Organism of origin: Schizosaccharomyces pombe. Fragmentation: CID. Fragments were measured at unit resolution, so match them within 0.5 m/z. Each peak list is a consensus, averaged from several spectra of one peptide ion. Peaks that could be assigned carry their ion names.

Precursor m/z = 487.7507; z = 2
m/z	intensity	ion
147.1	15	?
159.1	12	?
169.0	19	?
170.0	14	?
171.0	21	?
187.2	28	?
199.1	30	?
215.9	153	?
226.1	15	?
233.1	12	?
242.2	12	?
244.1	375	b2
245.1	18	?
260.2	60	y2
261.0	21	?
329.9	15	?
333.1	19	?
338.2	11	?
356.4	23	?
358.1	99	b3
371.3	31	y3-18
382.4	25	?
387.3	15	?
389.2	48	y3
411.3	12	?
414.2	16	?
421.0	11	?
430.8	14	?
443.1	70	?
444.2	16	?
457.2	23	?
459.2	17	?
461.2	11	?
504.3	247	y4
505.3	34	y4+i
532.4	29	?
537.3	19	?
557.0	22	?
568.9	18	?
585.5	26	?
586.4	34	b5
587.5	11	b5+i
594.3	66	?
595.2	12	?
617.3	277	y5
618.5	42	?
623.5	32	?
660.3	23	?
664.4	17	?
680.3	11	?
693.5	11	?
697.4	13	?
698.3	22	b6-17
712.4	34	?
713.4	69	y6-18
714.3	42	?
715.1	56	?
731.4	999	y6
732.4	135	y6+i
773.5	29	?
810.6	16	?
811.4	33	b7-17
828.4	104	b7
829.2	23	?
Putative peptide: GWNIDELK (confidence 99%)
Theoretical neutral mass: 973.4869 Da
Explained intensity: 68%
Cleavages seen: 6 of 7
Organism: Schizosaccharomyces pombe
Stretches of unproven order: G1-W2